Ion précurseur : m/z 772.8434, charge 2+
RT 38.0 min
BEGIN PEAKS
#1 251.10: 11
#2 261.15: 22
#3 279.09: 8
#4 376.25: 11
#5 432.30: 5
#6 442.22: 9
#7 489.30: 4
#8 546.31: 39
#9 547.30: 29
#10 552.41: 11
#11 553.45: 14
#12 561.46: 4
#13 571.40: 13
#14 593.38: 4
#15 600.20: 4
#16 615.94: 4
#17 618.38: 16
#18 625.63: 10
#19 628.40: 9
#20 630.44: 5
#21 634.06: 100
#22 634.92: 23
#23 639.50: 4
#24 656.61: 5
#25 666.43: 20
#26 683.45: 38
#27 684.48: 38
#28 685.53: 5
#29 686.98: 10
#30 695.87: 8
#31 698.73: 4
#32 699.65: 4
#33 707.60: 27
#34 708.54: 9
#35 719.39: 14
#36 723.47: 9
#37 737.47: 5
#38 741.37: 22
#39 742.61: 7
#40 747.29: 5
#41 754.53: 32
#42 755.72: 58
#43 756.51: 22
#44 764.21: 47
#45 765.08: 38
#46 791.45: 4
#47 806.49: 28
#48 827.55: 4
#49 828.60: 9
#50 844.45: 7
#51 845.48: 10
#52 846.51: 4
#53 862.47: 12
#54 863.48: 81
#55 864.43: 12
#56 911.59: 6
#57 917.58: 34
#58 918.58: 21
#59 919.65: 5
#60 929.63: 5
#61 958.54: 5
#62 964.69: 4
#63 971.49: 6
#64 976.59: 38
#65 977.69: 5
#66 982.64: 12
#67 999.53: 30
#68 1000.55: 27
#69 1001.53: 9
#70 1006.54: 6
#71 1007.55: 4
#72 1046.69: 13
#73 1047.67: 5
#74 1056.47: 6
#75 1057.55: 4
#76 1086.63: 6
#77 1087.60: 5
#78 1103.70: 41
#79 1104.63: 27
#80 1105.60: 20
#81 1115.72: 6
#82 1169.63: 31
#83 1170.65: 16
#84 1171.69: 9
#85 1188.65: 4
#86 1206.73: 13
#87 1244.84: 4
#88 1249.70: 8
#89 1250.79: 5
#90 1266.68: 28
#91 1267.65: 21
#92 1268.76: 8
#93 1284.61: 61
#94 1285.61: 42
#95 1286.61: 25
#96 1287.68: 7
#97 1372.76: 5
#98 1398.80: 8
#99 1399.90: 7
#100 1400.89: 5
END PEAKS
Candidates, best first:
- MFYGEYAHGIDNK (near certain, 99%)
Mods: none
Formula: C70H97N17O21S
Calculated mass: 1543.6766 Da
Matched intensity: 52%
Bonds covered: 12 of 12
Neutral mass: 1543.672 Da
Order not fixed by the main ion series: none
Peaks accounted for: 376.25 y(3), 489.30 y(4), 546.31 y(5), 683.45 y(6), 754.53 y(7), 917.58 y(8), 1046.69 y(9), 1103.70 y(10), 552.41 y(10) 2+, 1266.68 y(11), 634.06 y(11) 2+, 707.60 y(12) 2+, 279.09 b(2), 442.22 b(3), 628.40 b(5), 791.45 b(6), 862.47 b(7), 999.53 b(8), 1056.47 b(9), 1169.63 b(10), 1284.61 b(11), 1398.80 b(12), 666.43 y(6)-NH3, 737.47 y(7)-NH3, 1086.63 y(10)-NH3, 1249.70 y(11)-NH3, 844.45 b(7)-H2O, 251.10 a(2), 971.49 a(8), 261.15 b(2)-H2O or y(2), 764.21 prec-H2O 2+, 918.58 y(8) iso1, 1047.67 y(9) iso1, 1057.55 b(9) iso1, 1087.60 y(10)-NH3 iso1, 1104.63 y(10) iso1, 1170.65 b(10) iso1, 1250.79 y(11)-NH3 iso1, 1267.65 y(11) iso1, 1285.61 b(11) iso1, 1399.90 b(12) iso1

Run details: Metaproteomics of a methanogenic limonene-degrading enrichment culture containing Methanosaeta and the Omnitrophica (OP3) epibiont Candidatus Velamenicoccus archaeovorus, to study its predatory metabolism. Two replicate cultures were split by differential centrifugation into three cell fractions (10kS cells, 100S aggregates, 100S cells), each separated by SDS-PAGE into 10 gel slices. Experimental condition: run type: fraction series; organism: Methanosaeta and Candidatus Velamenicoccus archaeovorus (enrichment culture); material: cells; medium: methanogenic medium with limonene as carbon source; fraction: gel slice 10. Digestion: trypsin. These are CID spectra acquired on LTQ Orbitrap Velos. The fragment scans are low resolution (about ±0.5 m/z).